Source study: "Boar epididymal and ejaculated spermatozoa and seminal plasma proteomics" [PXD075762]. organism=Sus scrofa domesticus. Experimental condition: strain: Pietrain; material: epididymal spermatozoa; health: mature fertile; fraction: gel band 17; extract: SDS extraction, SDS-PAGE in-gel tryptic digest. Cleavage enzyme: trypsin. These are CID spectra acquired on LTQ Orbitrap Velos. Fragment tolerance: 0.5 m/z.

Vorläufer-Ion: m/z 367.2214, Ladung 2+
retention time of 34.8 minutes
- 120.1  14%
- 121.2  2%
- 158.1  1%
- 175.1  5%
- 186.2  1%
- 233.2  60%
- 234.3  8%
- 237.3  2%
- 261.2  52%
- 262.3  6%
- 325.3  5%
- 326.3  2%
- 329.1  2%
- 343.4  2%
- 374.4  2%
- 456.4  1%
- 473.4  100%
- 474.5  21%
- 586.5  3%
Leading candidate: FIVAAGR
Probability correct: 50%
Other contenders: FLVAAGR (50%)
Mass alone cannot separate the I and L versions.
Measured neutral mass: 732.428 Da
Annotated peaks (best match): {"175.1": "y1", "473.4": "y5", "237.3": "y5^2", "586.5": "y6", "261.2": "b2", "233.2": "a2", "474.5": "y5 iso1"}